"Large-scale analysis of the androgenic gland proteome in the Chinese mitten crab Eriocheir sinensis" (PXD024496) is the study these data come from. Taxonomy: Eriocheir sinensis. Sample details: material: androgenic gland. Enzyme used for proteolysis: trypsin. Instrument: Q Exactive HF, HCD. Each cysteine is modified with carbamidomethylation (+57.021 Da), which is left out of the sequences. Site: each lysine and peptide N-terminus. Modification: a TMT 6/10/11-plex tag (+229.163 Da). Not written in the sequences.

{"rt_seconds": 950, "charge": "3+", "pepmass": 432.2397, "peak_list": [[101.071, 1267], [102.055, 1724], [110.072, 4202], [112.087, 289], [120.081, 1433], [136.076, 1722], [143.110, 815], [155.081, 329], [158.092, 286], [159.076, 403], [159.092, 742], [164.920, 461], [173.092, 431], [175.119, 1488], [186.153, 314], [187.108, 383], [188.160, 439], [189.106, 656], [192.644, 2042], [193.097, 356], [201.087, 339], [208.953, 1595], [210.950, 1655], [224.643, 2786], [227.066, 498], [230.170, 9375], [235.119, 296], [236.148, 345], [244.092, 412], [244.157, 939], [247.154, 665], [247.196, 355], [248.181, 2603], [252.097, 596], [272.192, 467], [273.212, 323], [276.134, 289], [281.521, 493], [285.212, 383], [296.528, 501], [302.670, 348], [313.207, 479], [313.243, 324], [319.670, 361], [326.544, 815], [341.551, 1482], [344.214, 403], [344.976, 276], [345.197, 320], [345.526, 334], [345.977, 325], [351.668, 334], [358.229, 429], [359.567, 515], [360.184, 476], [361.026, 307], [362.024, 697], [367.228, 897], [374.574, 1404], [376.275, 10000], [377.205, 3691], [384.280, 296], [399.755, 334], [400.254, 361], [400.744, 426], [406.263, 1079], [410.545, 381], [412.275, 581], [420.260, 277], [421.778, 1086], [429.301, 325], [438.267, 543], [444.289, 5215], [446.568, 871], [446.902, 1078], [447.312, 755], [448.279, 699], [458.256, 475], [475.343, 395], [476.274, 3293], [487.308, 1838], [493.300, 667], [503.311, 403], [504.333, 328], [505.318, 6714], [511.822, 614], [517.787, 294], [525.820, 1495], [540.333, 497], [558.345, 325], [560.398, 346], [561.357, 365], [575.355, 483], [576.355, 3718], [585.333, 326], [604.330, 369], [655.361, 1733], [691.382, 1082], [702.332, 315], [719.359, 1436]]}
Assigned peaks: 101.07 (immonium Q); 102.06 (immonium E); 230.17 (cleaved tag); 244.16 (y2-H2O^2+); 376.28 (y1); 377.21 (b1); 412.28 (b2-CH4SO); 448.28 (a2); 476.27 (b2); 487.31 (y2-H2O); 505.32 (y2); 540.33 (b3-CH4SO); 558.35 (y3-H2O); 576.36 (y3); 604.33 (b3); 655.36 (b4-CH4SO); 691.38 (y4); 702.33 (b4-NH3); 719.36 (b4)
Interpretation: M[Oxidation]VQDAEK
Estimated confidence: 0.99
PTMs: oxidation on M1; Formula: C49[13C]8H97N11[15N]2O18S; Calculated monoisotopic mass: 1293.7004 Da; Mass error: -2.4 ppm; Share of listed intensity explained: 45%; Backbone bonds with an ion: 6 of 6; Source protein: Heat shock 70 kDa protein cognate 4 (HSP70, B5AMI7); Precursor neutral mass: 1293.697 Da